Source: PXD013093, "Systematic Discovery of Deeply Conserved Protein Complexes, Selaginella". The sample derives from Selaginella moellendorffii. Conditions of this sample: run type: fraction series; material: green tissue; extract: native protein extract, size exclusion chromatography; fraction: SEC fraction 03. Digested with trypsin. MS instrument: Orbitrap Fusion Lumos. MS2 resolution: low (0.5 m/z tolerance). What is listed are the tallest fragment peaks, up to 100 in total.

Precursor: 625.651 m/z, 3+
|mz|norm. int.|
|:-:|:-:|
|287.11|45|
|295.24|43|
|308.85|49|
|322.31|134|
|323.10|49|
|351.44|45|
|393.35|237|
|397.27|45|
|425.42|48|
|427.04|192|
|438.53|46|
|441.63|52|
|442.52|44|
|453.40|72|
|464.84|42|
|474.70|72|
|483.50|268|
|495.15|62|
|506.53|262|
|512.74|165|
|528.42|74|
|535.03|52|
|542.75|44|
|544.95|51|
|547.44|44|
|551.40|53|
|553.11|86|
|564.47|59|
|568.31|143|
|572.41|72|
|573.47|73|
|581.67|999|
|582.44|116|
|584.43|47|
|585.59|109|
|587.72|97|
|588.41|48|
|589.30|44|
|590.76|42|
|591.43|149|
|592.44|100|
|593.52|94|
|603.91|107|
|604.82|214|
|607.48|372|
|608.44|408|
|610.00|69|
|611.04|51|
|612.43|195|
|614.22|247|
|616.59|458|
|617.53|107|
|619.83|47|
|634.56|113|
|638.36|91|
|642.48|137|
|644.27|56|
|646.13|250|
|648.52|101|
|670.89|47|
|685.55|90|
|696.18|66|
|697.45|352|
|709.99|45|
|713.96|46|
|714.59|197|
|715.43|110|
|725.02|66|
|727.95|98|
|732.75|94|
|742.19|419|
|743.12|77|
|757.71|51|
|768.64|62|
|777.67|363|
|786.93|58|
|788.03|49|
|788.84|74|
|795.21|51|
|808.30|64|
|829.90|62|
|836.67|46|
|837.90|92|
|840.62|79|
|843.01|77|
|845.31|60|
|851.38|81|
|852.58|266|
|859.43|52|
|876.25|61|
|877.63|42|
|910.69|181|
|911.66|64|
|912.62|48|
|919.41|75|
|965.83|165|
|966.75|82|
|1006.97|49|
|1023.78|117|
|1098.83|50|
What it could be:
* GENGNLEPVLW(diox)QLAFR (90%)
Modified residues: dioxidation on W11 | Elemental formula: C84H127N23O26 | Bonds covered: 10 of 15 | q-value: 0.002 | Measured neutral mass: 1873.931 Da
Fragment annotation: [(322.31, "y2"), (393.35, "y3"), (427.04, "y6++"), (483.50, "y7++"), (506.53, "y4"), (512.74, "b10++"), (581.67, "y9++"), (585.59, "b6"), (616.59, "y5-H2O"), (617.53, "y5-H2O iso1"), (634.56, "y5"), (646.13, "y10++"), (685.55, "b12++"), (697.45, "b7-NH3"), (714.59, "b7"), (715.43, "b7 iso1"), (742.19, "b13++"), (777.67, "b14++"), (845.31, "y14++"), (851.38, "b15++"), (852.58, "y6"), (910.69, "b9"), (911.66, "b9 iso1"), (965.83, "y7"), (966.75, "y7 iso1"), (1023.78, "b10")]